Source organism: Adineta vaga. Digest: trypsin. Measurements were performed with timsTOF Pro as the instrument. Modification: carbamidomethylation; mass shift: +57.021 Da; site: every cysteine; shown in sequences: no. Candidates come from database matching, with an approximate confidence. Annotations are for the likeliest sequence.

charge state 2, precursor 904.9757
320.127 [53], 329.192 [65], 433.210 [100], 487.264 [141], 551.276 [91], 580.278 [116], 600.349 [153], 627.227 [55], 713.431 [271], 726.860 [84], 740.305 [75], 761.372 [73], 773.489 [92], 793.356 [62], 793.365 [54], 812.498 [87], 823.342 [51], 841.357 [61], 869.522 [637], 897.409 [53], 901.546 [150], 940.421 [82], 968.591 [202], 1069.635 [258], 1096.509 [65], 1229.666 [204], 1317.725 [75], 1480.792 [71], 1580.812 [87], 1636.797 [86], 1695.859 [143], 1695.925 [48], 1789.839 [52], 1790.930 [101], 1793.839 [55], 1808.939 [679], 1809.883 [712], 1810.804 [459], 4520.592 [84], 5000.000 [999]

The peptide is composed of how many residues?
Peptide length = 17 residues.

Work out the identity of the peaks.
internal FGD at 320.127, y3 at 329.192, b4 at 433.210, y5 at 487.264, b5 at 580.278, y6 at 600.349, y7 at 713.431, b6 at 740.305, y8 at 812.498, b7-H2O at 823.342, b7 at 841.357, y9 at 869.522, b8 at 940.421, y10 at 968.591, y11 at 1069.635, b10 at 1096.509, y12 at 1229.666, y16 at 1695.859, p at 1808.939

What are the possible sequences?
LFGDFCTVGVIISAGPR (0.99)

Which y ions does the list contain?
y3, y5, y6, y7, y8, y9, y10, y11, y12 and y16.

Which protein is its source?
Alpha-MPP (XAT740_LOCUS28119, A0A815CQA8, Adineta ricciae), residues 255 to 271 (not unique: other genes encoding it, 2).

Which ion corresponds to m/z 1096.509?
The peak at m/z 1096.509 is the ion b10, which here means the first 10 residues (LFGDFCTVGV), charge 1+.

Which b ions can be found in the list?
b4, b5, b6, b7, b8 and b10.